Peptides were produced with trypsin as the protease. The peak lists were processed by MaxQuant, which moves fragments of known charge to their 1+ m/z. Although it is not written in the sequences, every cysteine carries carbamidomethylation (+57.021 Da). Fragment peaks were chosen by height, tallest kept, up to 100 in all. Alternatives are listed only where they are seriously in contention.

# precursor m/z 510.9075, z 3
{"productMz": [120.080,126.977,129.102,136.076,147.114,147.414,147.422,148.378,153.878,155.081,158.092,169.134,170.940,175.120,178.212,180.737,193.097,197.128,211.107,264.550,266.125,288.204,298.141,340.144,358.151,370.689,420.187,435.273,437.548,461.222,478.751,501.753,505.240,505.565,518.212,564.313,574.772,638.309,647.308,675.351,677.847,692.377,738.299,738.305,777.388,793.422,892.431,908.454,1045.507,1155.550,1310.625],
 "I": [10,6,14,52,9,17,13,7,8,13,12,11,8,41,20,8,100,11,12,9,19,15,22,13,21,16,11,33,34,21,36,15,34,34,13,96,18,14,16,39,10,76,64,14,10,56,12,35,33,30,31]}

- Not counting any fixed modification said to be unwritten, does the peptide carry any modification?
  No, none to report.

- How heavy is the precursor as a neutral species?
  Result 1529.701 Da; calc: (m/z − 1.00728) × 3.

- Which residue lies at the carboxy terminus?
  R (arginine).

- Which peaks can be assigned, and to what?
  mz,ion
175.120,y1 +R
288.204,y2 +L
435.273,y3 +F
564.313,y4 +E
692.377,y5 +Q
793.422,y6 +T
908.454,y7 +D
1045.507,y8 +H
1310.625,y10 +HQ
437.548,y10(3+)
358.151,b3 +GYH
738.299,b6 +QHD
158.092,y1-NH3
675.351,y5-NH3
1155.550,y9-H2O
647.308,y10-NH3(2+)
340.144,b3-H2O
193.097,a2
266.125,internal HQ
518.212,internal HQHD
120.080,imm. F
136.076,imm. Y

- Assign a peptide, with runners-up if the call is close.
  GYHQHDTQEFLR (confidence 99%)